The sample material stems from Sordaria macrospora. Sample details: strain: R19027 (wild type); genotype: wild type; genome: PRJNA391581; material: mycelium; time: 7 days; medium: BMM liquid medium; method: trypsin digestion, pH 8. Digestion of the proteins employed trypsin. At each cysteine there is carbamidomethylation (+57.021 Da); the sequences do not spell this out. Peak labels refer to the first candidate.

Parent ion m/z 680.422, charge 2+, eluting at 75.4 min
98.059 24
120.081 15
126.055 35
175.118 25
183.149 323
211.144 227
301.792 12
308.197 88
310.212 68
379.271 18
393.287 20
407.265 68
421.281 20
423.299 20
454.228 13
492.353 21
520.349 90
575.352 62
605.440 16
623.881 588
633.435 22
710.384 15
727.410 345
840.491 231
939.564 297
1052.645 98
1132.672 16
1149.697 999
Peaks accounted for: y1 = 175.118, y6 = 727.410, y7 = 840.491, y8 = 939.564, y9 = 1052.645, y10 = 1149.697, y10++ = 575.352, y11++ = 623.881, b2 = 211.144, b3 = 308.197, b4 = 421.281, b5 = 520.349, b6 = 633.435, y6-NH3 = 710.384, y10-NH3 = 1132.672, a2 = 183.149, a4 = 393.287, a5 = 492.353, a6 = 605.440, int(PIV) = 310.212, int(PPIV) = 407.265, int(PIVL) = 423.299, int(LPNE) = 454.228
Candidates, best first: {"LPPIVLPNEIVR": "confident, 99%"}
Modified residues: none
Calculated monoisotopic mass: 1358.8286 Da
Matched intensity: 97%
Cleavages seen: 7 of 11
Neutral mass: 1358.829 Da
Residues the ladder does not order: P7-V11